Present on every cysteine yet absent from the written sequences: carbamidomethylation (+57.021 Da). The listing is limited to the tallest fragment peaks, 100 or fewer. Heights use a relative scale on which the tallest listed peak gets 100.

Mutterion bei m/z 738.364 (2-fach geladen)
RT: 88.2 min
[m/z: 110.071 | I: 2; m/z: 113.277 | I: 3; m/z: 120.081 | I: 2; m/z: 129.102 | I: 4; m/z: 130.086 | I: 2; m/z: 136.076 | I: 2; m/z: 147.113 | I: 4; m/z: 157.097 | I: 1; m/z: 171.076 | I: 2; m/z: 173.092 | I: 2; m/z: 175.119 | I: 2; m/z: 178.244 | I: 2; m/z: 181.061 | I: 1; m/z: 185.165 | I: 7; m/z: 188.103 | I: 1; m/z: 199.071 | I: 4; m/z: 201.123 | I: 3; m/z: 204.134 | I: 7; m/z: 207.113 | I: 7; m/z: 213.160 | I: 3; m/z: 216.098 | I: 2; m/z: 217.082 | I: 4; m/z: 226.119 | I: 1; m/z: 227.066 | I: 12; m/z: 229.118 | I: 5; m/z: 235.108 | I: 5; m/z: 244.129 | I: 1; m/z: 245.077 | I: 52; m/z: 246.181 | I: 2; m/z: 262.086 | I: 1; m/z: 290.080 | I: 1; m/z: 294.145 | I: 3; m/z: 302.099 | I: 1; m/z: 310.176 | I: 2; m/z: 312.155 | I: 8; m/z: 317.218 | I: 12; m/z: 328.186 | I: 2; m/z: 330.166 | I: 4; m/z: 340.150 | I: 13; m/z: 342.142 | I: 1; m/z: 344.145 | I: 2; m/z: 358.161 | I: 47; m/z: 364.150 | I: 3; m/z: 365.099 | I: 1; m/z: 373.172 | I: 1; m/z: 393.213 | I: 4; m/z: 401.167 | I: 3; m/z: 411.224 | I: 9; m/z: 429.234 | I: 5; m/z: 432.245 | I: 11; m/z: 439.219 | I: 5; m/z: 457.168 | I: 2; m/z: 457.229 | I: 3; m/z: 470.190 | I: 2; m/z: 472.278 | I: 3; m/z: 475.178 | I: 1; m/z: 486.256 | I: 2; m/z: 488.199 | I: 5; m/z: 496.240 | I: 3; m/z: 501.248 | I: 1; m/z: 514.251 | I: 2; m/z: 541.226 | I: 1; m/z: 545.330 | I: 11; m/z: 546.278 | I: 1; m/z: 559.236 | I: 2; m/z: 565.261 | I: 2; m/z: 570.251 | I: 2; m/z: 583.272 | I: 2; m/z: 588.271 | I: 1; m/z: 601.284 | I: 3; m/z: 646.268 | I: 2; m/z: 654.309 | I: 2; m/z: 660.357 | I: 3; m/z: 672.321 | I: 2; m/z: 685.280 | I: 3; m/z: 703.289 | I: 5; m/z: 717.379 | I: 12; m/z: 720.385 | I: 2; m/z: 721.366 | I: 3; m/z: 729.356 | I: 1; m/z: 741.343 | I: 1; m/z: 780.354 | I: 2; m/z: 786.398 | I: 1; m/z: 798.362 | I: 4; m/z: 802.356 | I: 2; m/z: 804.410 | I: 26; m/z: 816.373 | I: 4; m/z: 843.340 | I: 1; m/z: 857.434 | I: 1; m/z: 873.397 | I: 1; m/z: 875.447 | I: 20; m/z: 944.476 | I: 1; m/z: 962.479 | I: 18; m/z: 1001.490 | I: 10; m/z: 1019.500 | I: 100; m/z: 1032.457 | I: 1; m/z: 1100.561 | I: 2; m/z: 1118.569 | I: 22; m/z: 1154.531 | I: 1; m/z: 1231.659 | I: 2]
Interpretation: EDLVGSASGDLDLGK, 99%
Modifications: none; Theoretical neutral mass: 1474.7151 Da; Backbone bonds with an ion: 13 of 14; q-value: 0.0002
Matched peaks: 129.102 (y1-18) | 130.086 (y1-17) | 147.113 (y1) | 157.097 (VG internal) | 185.165 (LV-28 internal) | 201.123 (DL-28 internal) | 204.134 (y2) | 213.160 (LV internal) | 216.098 (GSA internal) | 217.082 (a2) | 226.119 (VGS-18 internal) | 227.066 (b2-18) | 229.118 (DL internal) | 244.129 (VGS internal) | 245.077 (b2) | 317.218 (y3) | 328.186 (DLV internal) | 330.166 (a3) | 340.150 (b3-18) | 344.145 (DLD internal) | 358.161 (b3) | 373.172 (SGDL internal) | 401.167 (GDLD internal) | 429.234 (a4) | 432.245 (y4) | 439.219 (b4-18) | 457.229 (b4) | 486.256 (a5) | 496.240 (b5-18) | 501.248 (y11-18^2) | 514.251 (b5) | 545.330 (y5) | 583.272 (b6-18) | 601.284 (b6) | 654.309 (b7-18) | 660.357 (y6) | 672.321 (b7) | 717.379 (y7) | 729.356 (p-18^2) | 741.343 (b8-18) | 786.398 (y8-18) | 798.362 (b9-18) | 804.410 (y8) | 816.373 (b9) | 857.434 (y9-18) | 875.447 (y9) | 944.476 (y10-18) | 962.479 (y10) | 1001.490 (y11-18) | 1019.500 (y11) | 1100.561 (y12-18) | 1118.569 (y12) | 1231.659 (y13)

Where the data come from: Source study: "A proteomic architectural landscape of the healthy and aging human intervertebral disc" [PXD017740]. Sample origin: Homo sapiens. Experimental condition: material: intervertebral disc; extract: 4M guanidine hydrochloride extract, tryptic peptides; fraction: high pH reversed-phase fraction 2. Proteins were proteolysed with trypsin. Spectra were acquired by HCD fragmentation; the instrument was Orbitrap Fusion Lumos.